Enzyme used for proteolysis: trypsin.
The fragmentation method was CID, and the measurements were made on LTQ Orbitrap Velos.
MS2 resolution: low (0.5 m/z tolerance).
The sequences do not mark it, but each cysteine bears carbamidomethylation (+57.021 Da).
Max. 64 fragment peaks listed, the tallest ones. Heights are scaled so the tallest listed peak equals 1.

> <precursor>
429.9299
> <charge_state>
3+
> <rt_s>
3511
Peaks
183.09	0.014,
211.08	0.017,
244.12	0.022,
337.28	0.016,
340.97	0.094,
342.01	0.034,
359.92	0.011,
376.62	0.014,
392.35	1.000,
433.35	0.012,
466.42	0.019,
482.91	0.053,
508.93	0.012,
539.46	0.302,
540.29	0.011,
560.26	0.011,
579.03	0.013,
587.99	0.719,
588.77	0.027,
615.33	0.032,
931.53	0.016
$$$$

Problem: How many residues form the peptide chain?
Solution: It contains 13 residues.

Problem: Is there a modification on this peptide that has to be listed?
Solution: Modifications to report: none.

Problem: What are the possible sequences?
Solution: {"IPLVLHGGSGIPK": "confident"}

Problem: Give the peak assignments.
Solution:
- 244.12: y2 +PK
- 615.33: y7
- 482.91: y10^2+ +VLH
- 539.46: y11^2+ +L
- 587.99: y12^2+ +P
- 392.35: y12^3+
- 931.53: b10